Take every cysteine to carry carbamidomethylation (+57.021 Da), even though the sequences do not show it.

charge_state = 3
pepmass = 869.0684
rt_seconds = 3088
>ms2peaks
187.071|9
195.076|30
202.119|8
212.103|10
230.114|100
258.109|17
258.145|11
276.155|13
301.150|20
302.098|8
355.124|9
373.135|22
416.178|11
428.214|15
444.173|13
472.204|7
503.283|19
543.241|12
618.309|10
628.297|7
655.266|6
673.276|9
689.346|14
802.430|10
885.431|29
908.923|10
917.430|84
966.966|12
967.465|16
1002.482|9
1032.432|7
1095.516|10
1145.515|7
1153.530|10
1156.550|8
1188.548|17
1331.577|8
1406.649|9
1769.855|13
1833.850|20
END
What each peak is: 276.16 -> y2 +EK | 503.28 -> y4 +NI | 618.31 -> y5 +D | 689.35 -> y6 +A | 802.43 -> y7 +L | 1406.65 -> y12 | 1833.85 -> y16 | 917.43 -> y16²⁺ | 966.97 -> y17²⁺ +V | 1002.48 -> y18²⁺ +A | 1095.52 -> y20²⁺ +GE | 1188.55 -> y22²⁺ +AD | 230.11 -> b2 +TQ | 301.15 -> b3 +A | 416.18 -> b4 +D | 673.28 -> b7 +GEA | 258.15 -> y2-H2O | 1769.86 -> y16-CH4SO | 885.43 -> y16-CH4SO²⁺ | 908.92 -> y16-NH3²⁺ | 1156.55 -> y22-CH4SO²⁺ | 212.10 -> b2-H2O | 655.27 -> b7-H2O | 202.12 -> a2 | 187.07 -> internal-AD | 258.11 -> internal-QE | 302.10 -> internal-DGE | 373.14 -> internal-ADGE | 428.21 -> internal-PSDK | 472.20 -> internal-DNIE | 628.30 -> internal-PSDKAE | 967.47 -> y17²⁺ iso1
Likeliest peptide: TQADGEAVPSDKAEM[Oxidation]QELADNIEK
Reliability: 0.99
Mods: oxidation on M15; Protein: Uncharacterized protein (EHI_083620, C4M946); Position in protein: 187-210; Organism: Entamoeba histolytica; Measured neutral mass: 2604.183 Da; Residues the ladder does not order: T1-Q2, G5-E6, P9-K12, A13-E17, N21-I22, E23-K24

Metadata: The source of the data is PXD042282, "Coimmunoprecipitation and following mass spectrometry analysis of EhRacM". Origin (species): Entamoeba histolytica HM-1:IMSS. Sample conditions: strain: HM-1:IMSS; material: trophozoites; genotype: HA-EhRacM overexpression; treatment: DSP crosslinking; medium: BIS medium; extract: anti-HA co-immunoprecipitation eluate. The peptides result from digestion with trypsin. Instrument used: Orbitrap Fusion Lumos.